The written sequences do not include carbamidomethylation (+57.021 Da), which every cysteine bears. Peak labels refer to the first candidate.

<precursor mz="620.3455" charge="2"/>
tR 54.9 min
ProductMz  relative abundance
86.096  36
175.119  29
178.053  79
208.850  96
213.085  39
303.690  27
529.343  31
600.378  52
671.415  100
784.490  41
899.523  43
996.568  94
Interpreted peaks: y1 +R = 175.12 | y4 +LLQ = 529.34 | y5 +A = 600.38 | y6 +A = 671.42 | y7 +I = 784.49 | y8 +D = 899.52 | y9 +P = 996.57 | internal PD = 213.09 | imm L/I = 86.10
Possible identities: {"GWPDIAALLQR": "99%"}
Intensity explained: 70% | Species: Amycolatopsis mediterranei

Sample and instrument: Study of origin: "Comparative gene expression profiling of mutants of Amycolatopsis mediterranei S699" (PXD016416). Organism(s): Amycolatopsis mediterranei S699. Sample conditions: material: cells. Protein cleavage by trypsin. Instrument = Q Exactive.